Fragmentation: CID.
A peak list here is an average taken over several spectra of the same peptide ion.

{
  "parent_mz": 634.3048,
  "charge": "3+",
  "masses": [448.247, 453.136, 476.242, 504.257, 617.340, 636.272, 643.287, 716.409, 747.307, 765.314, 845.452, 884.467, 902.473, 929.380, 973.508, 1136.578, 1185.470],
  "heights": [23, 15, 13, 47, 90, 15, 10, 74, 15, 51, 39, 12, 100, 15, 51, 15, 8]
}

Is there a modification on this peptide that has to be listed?
Yes, it bears carbamidomethylation on C6.

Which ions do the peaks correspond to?
504.26 = y4, 617.34 = y5 +I, 716.41 = y6 +V, 845.45 = y7 +E, 902.47 = y8 +G, 973.51 = y9 +A, 1136.58 = y10 +Y, 476.24 = b5, 636.27 = b6 +C(+57.02), 765.31 = b7 +E, 1185.47 = b11, 884.47 = y8-H2O, 747.31 = b7-H2O, 448.25 = a5, 453.14 = int C(+57.02)EY

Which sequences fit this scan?
AGSFIC(+57.02)EYAGEVIDELK (prob. 99%)

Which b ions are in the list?
b5, b6, b7 and b11.